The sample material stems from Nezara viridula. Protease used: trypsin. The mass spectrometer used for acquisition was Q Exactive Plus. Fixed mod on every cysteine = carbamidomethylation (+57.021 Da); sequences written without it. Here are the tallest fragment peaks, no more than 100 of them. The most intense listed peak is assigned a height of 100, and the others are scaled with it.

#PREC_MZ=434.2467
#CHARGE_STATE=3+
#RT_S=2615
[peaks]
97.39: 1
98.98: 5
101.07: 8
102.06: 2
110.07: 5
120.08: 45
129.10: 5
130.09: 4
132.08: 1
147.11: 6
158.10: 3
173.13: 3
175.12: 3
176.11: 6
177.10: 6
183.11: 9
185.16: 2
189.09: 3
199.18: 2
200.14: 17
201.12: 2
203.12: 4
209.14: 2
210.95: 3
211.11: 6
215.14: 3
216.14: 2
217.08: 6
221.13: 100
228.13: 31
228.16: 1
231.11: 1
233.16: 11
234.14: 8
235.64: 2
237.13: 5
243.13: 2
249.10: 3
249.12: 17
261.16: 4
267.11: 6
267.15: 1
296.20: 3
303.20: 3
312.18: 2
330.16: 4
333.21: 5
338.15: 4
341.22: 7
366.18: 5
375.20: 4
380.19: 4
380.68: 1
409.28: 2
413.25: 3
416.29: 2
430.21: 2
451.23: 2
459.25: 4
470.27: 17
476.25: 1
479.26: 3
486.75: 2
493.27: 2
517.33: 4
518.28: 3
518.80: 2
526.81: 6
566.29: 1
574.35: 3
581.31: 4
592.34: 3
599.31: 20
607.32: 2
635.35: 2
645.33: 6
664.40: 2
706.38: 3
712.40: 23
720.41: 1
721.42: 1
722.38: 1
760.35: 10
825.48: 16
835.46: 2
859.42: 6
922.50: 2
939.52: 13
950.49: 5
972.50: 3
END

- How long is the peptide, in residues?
  11 amino acid residues.

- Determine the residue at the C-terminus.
  K, that is, lysine.

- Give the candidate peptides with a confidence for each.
  TFLNLLEHVSK (almost certain)

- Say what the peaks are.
  221.13 [a2] | 120.08 [imm. F] | 228.13 [LN internal] | 712.40 [y6] | 599.31 [y5] | 200.14 [LN-CO internal] | 470.27 [y4] | 249.12 [b2] | 825.48 [y7] | 939.52 [y8] | 233.16 [FL-CO internal] | 234.14 [y2] | 341.22 [LNL internal] | 526.81 [y9²⁺] | 267.11 [EH internal] | 147.11 [y1] | 129.10 [y1-H2O] | 237.13 [HV internal] | 333.21 [y3] | 110.07 [imm. H] | 366.18 [EHV internal] | 130.09 [y1-NH3] | 380.19 [LEH internal] | 581.31 [y5-H2O] | 375.20 [FLN internal] | 261.16 [FL internal] | 413.25 [y7²⁺] | 479.26 [LEHV internal] | 249.10 [EH-H2O internal] | 215.14 [LE-CO internal] | 216.14 [y2-H2O] | 243.13 [LE internal] | 235.64 [y4²⁺] | 493.27 [LLEH internal] | 209.14 [HV-CO internal] | 922.50 [y8-NH3] | 102.06 [imm. E] | 231.11 [b2-H2O] | 476.25 [b4]
Further peaks fit a co-eluting peptide: LSELVDWFHR (3+), giving 175.12 [y1] | 201.12 [b2] | 312.18 [y2] | 330.16 [b3] | 459.25 [y3] | 645.33 [y4] | 760.35 [y5] | 859.42 [y6]